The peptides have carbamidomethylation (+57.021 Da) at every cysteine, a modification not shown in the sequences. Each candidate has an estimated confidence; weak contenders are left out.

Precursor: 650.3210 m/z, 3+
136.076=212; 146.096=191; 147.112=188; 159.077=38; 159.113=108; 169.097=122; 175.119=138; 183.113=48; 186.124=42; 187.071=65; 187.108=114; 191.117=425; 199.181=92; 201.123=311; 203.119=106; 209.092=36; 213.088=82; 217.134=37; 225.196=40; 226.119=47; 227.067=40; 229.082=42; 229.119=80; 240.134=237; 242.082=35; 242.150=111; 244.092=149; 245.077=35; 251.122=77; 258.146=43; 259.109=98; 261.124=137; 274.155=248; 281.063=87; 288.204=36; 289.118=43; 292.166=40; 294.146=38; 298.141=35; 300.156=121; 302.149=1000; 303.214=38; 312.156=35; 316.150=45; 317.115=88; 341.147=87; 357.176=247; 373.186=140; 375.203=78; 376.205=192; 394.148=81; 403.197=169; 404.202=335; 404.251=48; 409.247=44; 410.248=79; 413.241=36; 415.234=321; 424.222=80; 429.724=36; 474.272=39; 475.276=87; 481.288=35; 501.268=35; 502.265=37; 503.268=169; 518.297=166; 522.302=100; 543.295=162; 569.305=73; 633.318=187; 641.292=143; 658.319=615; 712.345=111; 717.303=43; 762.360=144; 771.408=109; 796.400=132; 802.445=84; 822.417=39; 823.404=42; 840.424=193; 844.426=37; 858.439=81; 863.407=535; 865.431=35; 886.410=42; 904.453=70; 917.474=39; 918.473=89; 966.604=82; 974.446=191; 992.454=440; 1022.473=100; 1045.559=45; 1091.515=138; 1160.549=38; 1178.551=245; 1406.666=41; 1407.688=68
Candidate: [Delta:H(2)C(2)]-FQIQDISVETEDNKEK
Certainty: 90%
Modified residues: an acetaldehyde adduct on the N-terminus; Monoisotopic mass: 1947.9426 Da; Precursor mass error: -0.7 ppm; Matched intensity: 56%; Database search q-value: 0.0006; Precursor neutral mass: 1947.941 Da; Order not fixed by the main ion series: F1-Q2, K14-E15
Fragment assignments: 146.096 -> a1, 147.112 -> y1, 159.113 -> internal-SV-CO, 169.097 -> internal-SV-H2O, 183.113 -> internal-IS-H2O, 187.108 -> internal-SV, 201.123 -> internal-IS, 227.067 -> internal-ED-H2O, 229.119 -> internal-DI, 242.150 -> internal-QI, 244.092 -> internal-QD, 245.077 -> internal-ED, 258.146 -> y2-H2O, 274.155 -> a2, 298.141 -> internal-DIS-H2O, 302.149 -> b2, 316.150 -> internal-DIS, 357.176 -> internal-IQD, 404.251 -> y3, 415.234 -> b3, 501.268 -> y4-NH3, 518.297 -> y4, 543.295 -> b4, 633.318 -> y5, 641.292 -> b5-NH3, 658.319 -> b5, 762.360 -> y6, 771.408 -> b6, 840.424 -> b7-H2O, 858.439 -> b7, 863.407 -> y7, 974.446 -> y8-H2O, 992.454 -> y8, 1091.515 -> y9, 1160.549 -> y10-H2O, 1178.551 -> y10, 1406.666 -> y12

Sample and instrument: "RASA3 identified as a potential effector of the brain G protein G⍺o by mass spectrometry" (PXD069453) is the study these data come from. Species of origin: Mus musculus. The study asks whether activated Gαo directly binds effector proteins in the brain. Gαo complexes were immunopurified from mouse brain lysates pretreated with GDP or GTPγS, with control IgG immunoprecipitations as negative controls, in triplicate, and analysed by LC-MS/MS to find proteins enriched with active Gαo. Sample conditions: material: whole brain lysate immunoprecipitate; treatment: anti-Gαo IP, GTPγS; dose: 100 µM nucleotide; extract: gel plug in-gel tryptic digest. Protease used: trypsin. Measured on Q Exactive Plus.